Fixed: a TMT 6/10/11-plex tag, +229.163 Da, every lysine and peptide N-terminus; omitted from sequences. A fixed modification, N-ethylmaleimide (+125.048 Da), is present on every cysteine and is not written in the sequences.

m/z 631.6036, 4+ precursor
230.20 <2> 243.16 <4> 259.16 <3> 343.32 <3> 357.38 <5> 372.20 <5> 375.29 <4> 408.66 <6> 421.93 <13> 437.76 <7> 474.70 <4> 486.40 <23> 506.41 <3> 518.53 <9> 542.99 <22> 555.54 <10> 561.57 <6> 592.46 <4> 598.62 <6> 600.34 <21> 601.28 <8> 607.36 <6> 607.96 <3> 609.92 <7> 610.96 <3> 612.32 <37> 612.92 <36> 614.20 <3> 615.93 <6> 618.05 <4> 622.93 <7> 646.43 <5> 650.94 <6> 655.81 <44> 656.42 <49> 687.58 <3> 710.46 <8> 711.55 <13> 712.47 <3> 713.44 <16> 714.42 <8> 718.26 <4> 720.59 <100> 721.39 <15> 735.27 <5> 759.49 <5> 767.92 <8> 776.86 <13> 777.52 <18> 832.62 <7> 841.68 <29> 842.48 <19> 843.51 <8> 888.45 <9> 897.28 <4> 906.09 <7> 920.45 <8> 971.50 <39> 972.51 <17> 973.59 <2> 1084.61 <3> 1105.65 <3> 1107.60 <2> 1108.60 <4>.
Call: ELQLEELESPDITHQKR
ID confidence: firm, 99%
PTMs: only the fixed ones; Precursor error: +4.2 ppm; Explained intensity: 58%; Bonds covered: 7 of 16; Observed mass: 2522.385 Da; Residues whose order the peaks leave open: E1-Q3, P10-R17
Explained peaks:
230.20 <2>(?) 243.16 <4>(?) 259.16 <3>(?) 343.32 <3>(?) 357.38 <5>(?) 372.20 <5>(?) 375.29 <4>(?) 408.66 <6>(?) 421.93 <13>(b5++) 437.76 <7>(?) 474.70 <4>(?) 486.40 <23>(b6++) 506.41 <3>(?) 518.53 <9>(y11+++) 542.99 <22>(b7++) 555.54 <10>(?) 561.57 <6>(?) 592.46 <4>(?) 598.62 <6>(?) 600.34 <21>(b3) 601.28 <8>(b3 isotope) 607.36 <6>(b8++) 607.96 <3>(?) 609.92 <7>(?) 610.96 <3>(?) 612.32 <37>(y8++) 612.92 <36>(?) 614.20 <3>(?) 615.93 <6>(?) 618.05 <4>(?) 622.93 <7>(?) 646.43 <5>(?) 650.94 <6>(b9++) 655.81 <44>(y9++) 656.42 <49>(?) 687.58 <3>(?) 710.46 <8>(?) 711.55 <13>(y10-H2O++) 712.47 <3>(?) 713.44 <16>(b4) 714.42 <8>(b4 isotope) 718.26 <4>(?) 720.59 <100>(y10++) 721.39 <15>(?) 735.27 <5>(?) 759.49 <5>(?) 767.92 <8>(y11-H2O++) 776.86 <13>(y11++) 777.52 <18>(?) 832.62 <7>(?) 841.68 <29>(y12++) 842.48 <19>(?) 843.51 <8>(?) 888.45 <9>(?) 897.28 <4>(?) 906.09 <7>(y13++) 920.45 <8>(?) 971.50 <39>(b6) 972.51 <17>(b6 isotope) 973.59 <2>(?) 1084.61 <3>(b7) 1105.65 <3>(?) 1107.60 <2>(?) 1108.60 <4>(y7-H2O).

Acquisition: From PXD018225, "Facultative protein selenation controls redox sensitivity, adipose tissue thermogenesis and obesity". The material is from Mus musculus. Protease used: trypsin. Instrument: LTQ Orbitrap Velos, CID. Fragment masses are of low resolution, good to about 0.5 m/z.